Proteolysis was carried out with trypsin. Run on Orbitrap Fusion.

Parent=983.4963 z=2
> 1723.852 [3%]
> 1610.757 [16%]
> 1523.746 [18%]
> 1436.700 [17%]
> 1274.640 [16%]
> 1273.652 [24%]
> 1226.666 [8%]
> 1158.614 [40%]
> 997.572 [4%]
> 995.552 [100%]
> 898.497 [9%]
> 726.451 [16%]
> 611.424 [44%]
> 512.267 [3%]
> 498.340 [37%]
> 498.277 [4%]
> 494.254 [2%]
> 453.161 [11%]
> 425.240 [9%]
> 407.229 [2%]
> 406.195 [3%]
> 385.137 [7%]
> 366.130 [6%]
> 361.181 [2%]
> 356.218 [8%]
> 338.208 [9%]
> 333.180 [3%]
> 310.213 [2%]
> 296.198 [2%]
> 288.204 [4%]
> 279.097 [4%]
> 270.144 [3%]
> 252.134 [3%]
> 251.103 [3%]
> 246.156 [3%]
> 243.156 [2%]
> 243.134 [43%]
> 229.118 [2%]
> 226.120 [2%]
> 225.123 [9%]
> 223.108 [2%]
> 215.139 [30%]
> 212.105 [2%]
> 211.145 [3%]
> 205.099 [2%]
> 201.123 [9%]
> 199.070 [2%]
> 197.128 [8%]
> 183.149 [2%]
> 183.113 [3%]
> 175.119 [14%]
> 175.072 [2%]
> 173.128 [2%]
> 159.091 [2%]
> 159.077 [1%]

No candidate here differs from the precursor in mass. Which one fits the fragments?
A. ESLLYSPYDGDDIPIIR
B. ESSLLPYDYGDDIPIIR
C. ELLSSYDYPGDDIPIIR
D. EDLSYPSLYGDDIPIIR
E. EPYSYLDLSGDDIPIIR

ELLSSYDYPGDDIPIIR, choice C. The b and y ion matches total 8 for A, 7 for B, 16 for C, 6 for D and 6 for E.

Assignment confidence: almost certain, 99%
Assigned peaks: 175.119 [y1]; 288.204 [y2]; 498.340 [y4]; 611.424 [y5]; 726.451 [y6]; 898.497 [y8]; 995.552 [y9]; 498.277 [y9++]; 1158.614 [y10]; 1273.652 [y11]; 1436.700 [y12]; 1523.746 [y13]; 1610.757 [y14]; 1723.852 [y15]; 243.134 [b2]; 356.218 [b3]; 225.123 [b2-H2O]; 338.208 [b3-H2O]; 425.240 [b4-H2O]; 512.267 [b5-H2O]; 215.139 [a2]; 173.128 [internal LS-CO]; 175.072 [internal SS]; 183.113 [internal LS-H2O]; 183.149 [internal IP-CO]; 201.123 [internal LS]; 211.145 [internal IP]; 223.108 [internal SY-CO]; 229.118 [internal DI]; 251.103 [internal SY]; 279.097 [internal YD]; 366.130 [internal SYD]; 385.137 [internal PGDD]; 453.161 [internal SSYD]